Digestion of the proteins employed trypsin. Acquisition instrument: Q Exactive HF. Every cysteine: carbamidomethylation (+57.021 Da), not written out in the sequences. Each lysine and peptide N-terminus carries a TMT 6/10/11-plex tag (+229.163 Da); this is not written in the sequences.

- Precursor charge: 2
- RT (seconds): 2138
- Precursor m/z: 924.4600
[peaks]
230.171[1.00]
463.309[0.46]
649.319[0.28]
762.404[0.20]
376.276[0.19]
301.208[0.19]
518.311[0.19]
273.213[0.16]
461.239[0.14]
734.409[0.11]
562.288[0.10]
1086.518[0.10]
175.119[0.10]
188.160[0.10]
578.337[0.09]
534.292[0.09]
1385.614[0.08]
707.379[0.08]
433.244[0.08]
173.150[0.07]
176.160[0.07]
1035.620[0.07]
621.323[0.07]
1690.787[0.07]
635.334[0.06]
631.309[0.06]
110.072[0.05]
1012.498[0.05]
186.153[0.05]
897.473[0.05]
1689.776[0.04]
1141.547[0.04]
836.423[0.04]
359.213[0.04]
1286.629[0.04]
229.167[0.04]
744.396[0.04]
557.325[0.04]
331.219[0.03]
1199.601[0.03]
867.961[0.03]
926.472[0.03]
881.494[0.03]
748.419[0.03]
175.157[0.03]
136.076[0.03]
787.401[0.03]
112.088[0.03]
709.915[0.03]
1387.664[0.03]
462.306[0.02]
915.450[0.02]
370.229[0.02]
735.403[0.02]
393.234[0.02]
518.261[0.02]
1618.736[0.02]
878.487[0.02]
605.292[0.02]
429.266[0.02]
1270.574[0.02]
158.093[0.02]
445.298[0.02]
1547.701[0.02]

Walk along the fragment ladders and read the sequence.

At charge 2+, a precursor m/z of 924.4600 gives a neutral mass of 1846.905 Da.

From the C-terminus, the y series, with water plus one proton (19.018) as its origin:
y1 376.276: +357.258 = K(+229.16)
y2 463.309: +87.033 = S
y3 578.337: +115.028 = D
y4 707.379: +129.042 = E
y5 836.423: +129.044 = E
y7 1086.518: +250.095 = a gap that fits S + Y (order open)
y8 1199.601: +113.083 = L/I
y9 1286.629: +87.028 = S
y11 1547.701: +261.072 = a gap that fits C(+57.02) + T, or M(+15.99) + N (order open)
From the final y ion to the full peptide (MH+): 300.21 = A with the terminal +229.16

The b ions, taken from the N-terminus, build up from a proton (1.007):
b1 301.208: +300.201 = A with the terminal +229.16
b2 461.239: +160.031 = C(+57.02)
b3 562.288: +101.049 = T
b4 649.319: +87.031 = S
b5 762.404: +113.085 = L/I
b7 1012.498: +250.094 = a gap that fits S + Y (order open)
b8 1141.547: +129.049 = E
b9 1270.574: +129.027 = E
b10 1385.614: +115.040 = D
Mass difference, last b ion to MH+ minus H2O: 444.29 = a gap that fits K(+229.16) + S (order open)

Result: ACTSL[250.094]EEDSK, incomplete where a mass is shown. Mass does not tell L from I, so L stands for either.

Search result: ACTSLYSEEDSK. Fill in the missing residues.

The gap of 250.094 is YS, calculated 250.095.
Peptide mass: 1846.902 Da (calculated).

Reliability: 0.99
Annotation: Imm-Y (136.076) | whole tag (230.171) | a(1) (273.213) | b(1) (301.208) | y(1) (376.276) | a(2) (433.244) | y(2)-H2O (445.298) | b(2) (461.239) | y(2) (463.309) | a(3) (534.292) | b(3) (562.288) | y(3) (578.337) | a(4) (621.323) | b(4)-H2O (631.309) | b(4) (649.319) | y(4) (707.379) | a(5) (734.409) | b(5)-H2O (744.396) | b(5) (762.404) | y(5) (836.423) | precursor-H2O++ (915.450) | b(7) (1012.498) | y(7) (1086.518) | b(8) (1141.547) | y(8) (1199.601) | b(9) (1270.574) | y(9) (1286.629) | b(10) (1385.614) | y(11) (1547.701)